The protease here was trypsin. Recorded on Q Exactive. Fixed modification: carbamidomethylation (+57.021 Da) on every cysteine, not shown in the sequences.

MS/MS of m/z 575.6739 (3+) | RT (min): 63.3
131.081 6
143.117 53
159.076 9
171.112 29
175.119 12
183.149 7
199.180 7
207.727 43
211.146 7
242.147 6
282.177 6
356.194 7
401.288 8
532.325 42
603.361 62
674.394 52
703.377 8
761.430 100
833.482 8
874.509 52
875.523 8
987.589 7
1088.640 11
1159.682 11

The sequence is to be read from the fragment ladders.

The uncharged mass of the precursor at m/z 575.6739 (3+) is 1724.000 Da.

Start at 19.018 (water plus a proton) and follow the y series from the C-terminus:
y1 175.119: +156.101 = R
y3 401.288: +226.169 = tentatively L/I + L/I
y4 532.325: +131.037 = M
y5 603.361: +71.036 = A
y6 674.394: +71.033 = A
y7 761.430: +87.036 = S
y8 874.509: +113.079 = L/I
y9 987.589: +113.080 = L/I
y10 1088.640: +101.051 = T
y11 1159.682: +71.042 = A
The gap from the last y ion to the whole peptide (MH+) is 565.33, which corresponds to an unread stretch

b ladder as read from the N-terminus, with a proton (1.007) as the base:
b2 171.112: +170.105 = a mass that would fit A + V, or G + L/I
b3 242.147: +71.035 = A
b4 356.194: +114.047 = N

The complement of y 1159.682 lies 210.14 from b 356.194: a mass that would fit L/I + P

From these steps alone: [gap 170.105]AN[gap 210.14]ATLLSAAM[gap 226.169]R. I and L are not distinguished.

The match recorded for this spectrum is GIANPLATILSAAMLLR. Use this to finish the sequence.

170.105 = GI (calculated 170.106)
210.14 = PL (calculated 210.137)
226.169 = LL (calculated 226.168)
Peptide mass: 1724.002 Da (calculated).

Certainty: confident
Fragment ions: [(761.43, "y7"), (603.36, "y5"), (143.12, "a2"), (674.39, "y6"), (874.51, "y8"), (532.33, "y4"), (171.11, "b2"), (175.12, "y1"), (1159.68, "y11"), (1088.64, "y10"), (159.08, "internal-SA"), (401.29, "y3"), (833.48, "b9-H2O"), (987.59, "y9"), (356.19, "b4"), (242.15, "b3"), (282.18, "internal-PLA"), (131.08, "internal-SA-CO")]